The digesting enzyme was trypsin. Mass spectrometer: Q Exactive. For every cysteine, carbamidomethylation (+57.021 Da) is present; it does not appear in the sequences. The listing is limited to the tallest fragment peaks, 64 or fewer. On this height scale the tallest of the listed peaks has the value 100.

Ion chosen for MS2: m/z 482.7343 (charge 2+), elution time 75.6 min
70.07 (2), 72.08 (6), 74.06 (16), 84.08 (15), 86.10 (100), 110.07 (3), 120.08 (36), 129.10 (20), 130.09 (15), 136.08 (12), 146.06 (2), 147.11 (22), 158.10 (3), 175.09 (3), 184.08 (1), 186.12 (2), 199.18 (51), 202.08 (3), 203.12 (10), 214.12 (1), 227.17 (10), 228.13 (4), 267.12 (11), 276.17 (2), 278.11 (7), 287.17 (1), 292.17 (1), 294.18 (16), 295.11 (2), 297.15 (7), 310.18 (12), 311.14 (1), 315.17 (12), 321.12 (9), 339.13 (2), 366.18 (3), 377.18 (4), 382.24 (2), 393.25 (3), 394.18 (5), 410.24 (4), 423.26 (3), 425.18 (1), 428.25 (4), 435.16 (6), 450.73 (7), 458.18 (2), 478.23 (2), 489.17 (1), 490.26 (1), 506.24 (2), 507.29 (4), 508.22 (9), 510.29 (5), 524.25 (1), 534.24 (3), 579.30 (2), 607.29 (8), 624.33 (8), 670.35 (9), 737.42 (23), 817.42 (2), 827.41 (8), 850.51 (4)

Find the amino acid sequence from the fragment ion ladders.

With a charge of 2+, the precursor at m/z 482.7343 amounts to 963.454 Da as a neutral molecule.

The y ions, taken from the C-terminus, build up from water plus a proton (19.018):
y1 147.11: +128.09 = K
y2 294.18: +147.07 = F
y3 393.25: +99.07 = V
y4 507.29: +114.04 = N
y5 670.35: +163.06 = Y
y6 817.42: +147.07 = F
The last y ion falls 147.04 short of MH+, which corresponds to M(+15.99)

b series, N-terminal end first, starting from the mass of a proton (1.007):
b2 295.11: +294.10 = a gap, perhaps F + M(+15.99), or M + Y
b3 458.18: +163.07 = Y

Matched to M(ox)FYNVFK, 963.452 Da calc.

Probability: 99%
Ions assigned:
72.08 imm. V
84.08 imm. K-NH3
120.08 imm. F
129.10 y1-H2O
130.09 y1-NH3
136.08 imm. Y
147.11 y1
267.12 a2
276.17 y2-H2O
294.18 y2
295.11 b2
377.18 internal YNV
393.25 y3
394.18 b3-CH4SO
425.18 internal FYN
450.73 precursor-CH4SO++
458.18 b3
490.26 y4-NH3
507.29 y4
508.22 b4-CH4SO
524.25 internal FYNV
607.29 b5-CH4SO
670.35 y5
817.42 y6
Further peaks fit a co-eluting peptide: LIINSLYK, 2+, precursor 482.30. Ions: b2 227.17, y2 310.18, y3 423.26, y4 510.29, y5 624.33, y6 737.42, y7 850.51